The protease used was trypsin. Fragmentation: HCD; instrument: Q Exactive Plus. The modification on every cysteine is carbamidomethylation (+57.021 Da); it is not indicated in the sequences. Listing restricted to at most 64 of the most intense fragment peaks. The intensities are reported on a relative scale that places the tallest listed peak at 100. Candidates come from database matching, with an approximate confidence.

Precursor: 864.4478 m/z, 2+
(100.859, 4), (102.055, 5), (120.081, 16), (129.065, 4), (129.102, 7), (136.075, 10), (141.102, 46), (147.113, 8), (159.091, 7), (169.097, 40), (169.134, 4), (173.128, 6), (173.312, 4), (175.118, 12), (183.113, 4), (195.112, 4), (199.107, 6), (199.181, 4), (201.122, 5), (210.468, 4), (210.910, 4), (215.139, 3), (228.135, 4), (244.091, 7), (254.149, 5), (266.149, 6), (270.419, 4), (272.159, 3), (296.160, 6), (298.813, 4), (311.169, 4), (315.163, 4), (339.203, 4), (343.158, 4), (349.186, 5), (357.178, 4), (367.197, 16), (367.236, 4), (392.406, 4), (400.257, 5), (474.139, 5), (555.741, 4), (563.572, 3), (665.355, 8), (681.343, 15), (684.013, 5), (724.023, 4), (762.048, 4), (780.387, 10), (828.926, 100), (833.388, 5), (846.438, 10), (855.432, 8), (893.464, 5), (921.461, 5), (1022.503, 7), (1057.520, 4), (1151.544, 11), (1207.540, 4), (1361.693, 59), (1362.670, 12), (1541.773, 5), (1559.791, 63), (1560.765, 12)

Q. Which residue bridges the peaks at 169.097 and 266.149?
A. A residue mass of 97.053, that of proline (P), matches the observed gap of 97.052.

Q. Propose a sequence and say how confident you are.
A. APPTPLEELDLTFER
P(correct): 99%

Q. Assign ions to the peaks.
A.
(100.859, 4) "none", (102.055, 5) "imm(E)", (120.081, 16) "imm(F)", (129.065, 4) "none", (129.102, 7) "none", (136.075, 10) "none", (141.102, 46) "a2", (147.113, 8) "none", (159.091, 7) "none", (169.097, 40) "b2", (169.134, 4) "none", (173.128, 6) "none", (173.312, 4) "none", (175.118, 12) "y1", (183.113, 4) "none", (195.112, 4) "int PP", (199.107, 6) "int PT", (199.181, 4) "none", (201.122, 5) "none", (210.468, 4) "none", (210.910, 4) "none", (215.139, 3) "int LT", (228.135, 4) "none", (244.091, 7) "none", (254.149, 5) "none", (266.149, 6) "b3", (270.419, 4) "none", (272.159, 3) "none", (296.160, 6) "int PPT", (298.813, 4) "none", (311.169, 4) "none", (315.163, 4) "none", (339.203, 4) "a4", (343.158, 4) "none", (349.186, 5) "b4-H2O", (357.178, 4) "none", (367.197, 16) "b4", (367.236, 4) "none", (392.406, 4) "none", (400.257, 5) "none", (474.139, 5) "none", (555.741, 4) "none", (563.572, 3) "none", (665.355, 8) "y5", (681.343, 15) "y11++", (684.013, 5) "none", (724.023, 4) "none", (762.048, 4) "none", (780.387, 10) "y6", (828.926, 100) "y14++", (833.388, 5) "none", (846.438, 10) "none", (855.432, 8) "parent-H2O++", (893.464, 5) "y7", (921.461, 5) "none", (1022.503, 7) "y8", (1057.520, 4) "none", (1151.544, 11) "y9", (1207.540, 4) "none", (1361.693, 59) "y11", (1362.670, 12) "none", (1541.773, 5) "y13-H2O", (1559.791, 63) "y13", (1560.765, 12) "none"

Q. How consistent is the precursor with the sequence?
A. Error +1.9 ppm vs. calculated m/z 864.4462.

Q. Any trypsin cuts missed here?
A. No.

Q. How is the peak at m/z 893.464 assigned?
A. That's y7 at m/z 893.464, in other words the last 7 residues (LDLTFER), charge 1+.

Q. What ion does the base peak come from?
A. Peak at m/z 828.926, assigned y14++: the last 14 residues (PPTPLEELDLTFER), charge 2+.